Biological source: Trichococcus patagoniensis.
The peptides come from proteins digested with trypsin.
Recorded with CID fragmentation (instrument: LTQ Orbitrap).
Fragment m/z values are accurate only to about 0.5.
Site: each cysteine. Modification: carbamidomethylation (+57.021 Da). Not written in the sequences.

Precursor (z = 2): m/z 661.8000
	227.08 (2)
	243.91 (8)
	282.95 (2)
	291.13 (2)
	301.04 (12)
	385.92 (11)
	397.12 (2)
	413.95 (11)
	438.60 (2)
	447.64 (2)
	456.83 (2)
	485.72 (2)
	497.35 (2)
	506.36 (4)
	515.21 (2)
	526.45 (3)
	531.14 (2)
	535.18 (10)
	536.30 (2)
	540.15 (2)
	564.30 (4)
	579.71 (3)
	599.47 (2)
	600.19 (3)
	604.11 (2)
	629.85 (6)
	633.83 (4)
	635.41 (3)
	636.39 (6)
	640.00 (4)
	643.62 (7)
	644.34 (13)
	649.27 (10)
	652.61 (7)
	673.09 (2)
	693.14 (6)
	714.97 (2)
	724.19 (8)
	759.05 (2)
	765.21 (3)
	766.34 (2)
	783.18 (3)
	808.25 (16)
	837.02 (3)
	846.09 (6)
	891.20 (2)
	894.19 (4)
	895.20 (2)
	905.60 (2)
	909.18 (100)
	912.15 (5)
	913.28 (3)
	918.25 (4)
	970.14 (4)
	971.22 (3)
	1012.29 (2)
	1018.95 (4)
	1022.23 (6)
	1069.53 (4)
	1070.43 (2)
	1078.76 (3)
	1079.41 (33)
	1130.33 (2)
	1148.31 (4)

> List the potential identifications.
DQGITDEM[+15.9949]LER - 0.99

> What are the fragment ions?
243.91 is b2, 301.04 is b3, 385.92 is a4, 413.95 is b4, 515.21 is b5, 564.30 is y4, 652.61 is precursor-H2O++, 693.14 is y5, 808.25 is y6, 909.18 is y7, 1022.23 is y8, 1079.41 is y9, 1148.31 is b10

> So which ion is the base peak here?
m/z 909.18 represents y7, namely the last 7 residues (TDEMLER), charge 1+.

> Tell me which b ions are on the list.
b2, b3, b4, b5 and b10.